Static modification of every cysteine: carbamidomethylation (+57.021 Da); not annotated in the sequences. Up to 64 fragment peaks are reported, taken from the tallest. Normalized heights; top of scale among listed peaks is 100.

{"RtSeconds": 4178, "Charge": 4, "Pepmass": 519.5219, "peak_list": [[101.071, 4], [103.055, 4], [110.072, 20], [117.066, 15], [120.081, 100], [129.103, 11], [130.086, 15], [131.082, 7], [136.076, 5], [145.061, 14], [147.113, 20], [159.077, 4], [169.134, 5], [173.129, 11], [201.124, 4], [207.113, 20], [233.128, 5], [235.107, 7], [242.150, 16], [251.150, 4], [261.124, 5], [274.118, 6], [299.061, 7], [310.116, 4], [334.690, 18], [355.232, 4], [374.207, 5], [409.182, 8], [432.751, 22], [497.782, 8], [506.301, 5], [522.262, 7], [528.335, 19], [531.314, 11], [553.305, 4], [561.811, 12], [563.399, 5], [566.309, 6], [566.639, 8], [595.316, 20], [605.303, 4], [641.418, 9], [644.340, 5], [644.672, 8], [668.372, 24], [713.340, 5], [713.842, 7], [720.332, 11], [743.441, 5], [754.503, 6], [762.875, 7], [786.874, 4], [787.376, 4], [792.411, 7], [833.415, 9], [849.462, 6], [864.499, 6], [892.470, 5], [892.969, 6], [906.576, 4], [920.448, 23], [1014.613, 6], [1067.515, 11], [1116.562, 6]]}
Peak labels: 147.113 y1 +K, 531.314 y5, 668.372 y6 +H, 334.690 y6²⁺, 864.499 y8 +PV, 432.751 y8²⁺, 792.411 y14²⁺, 566.309 y15³⁺ +L, 892.470 y16²⁺ +S, 595.316 y16³⁺, 644.340 y17³⁺ +F, 145.061 b2 +GS, 129.103 y1-H2O, 130.086 y1-NH3, 274.118 b3-H2O, 117.066 a2, 173.129 internal SL-CO, 201.124 internal SL, 207.113 internal SF-CO, 235.107 internal SF, 310.116 internal HGD, 409.182 internal VHGD, 605.303 internal PVHGDV, 110.072 H immonium, 120.081 F immonium, 566.639 y15³⁺ iso1, 644.672 y17³⁺ iso1, 892.969 y16²⁺ iso1
Leading candidate: GSFSLSVRDFDPVHGDVIK - 0.90
Modifications: none | Calculated monoisotopic mass: 2074.0484 Da | Error: +4.9 ppm | Share of listed intensity explained: 61% | Protein match: Tyrosine-protein kinase Lyn (LYN, P07948) | Neutral mass: 2074.058 Da | Residues the ladder does not order: G1-S2, S6-D11, P12-V13, G15-I18

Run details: Sampled organism(s): Homo sapiens. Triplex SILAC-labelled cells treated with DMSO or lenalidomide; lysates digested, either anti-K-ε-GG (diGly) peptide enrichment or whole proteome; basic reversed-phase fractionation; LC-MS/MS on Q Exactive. Sample details: extract: whole proteome; method: triplex SILAC (light/medium/heavy), basic reversed-phase fractionation, Q Exactive; silac mix: light DMSO, medium lenalidomide 1 uM, heavy lenalidomide 10 uM; fraction: 11. Proteolytic enzyme: trypsin. The fragments were produced by HCD.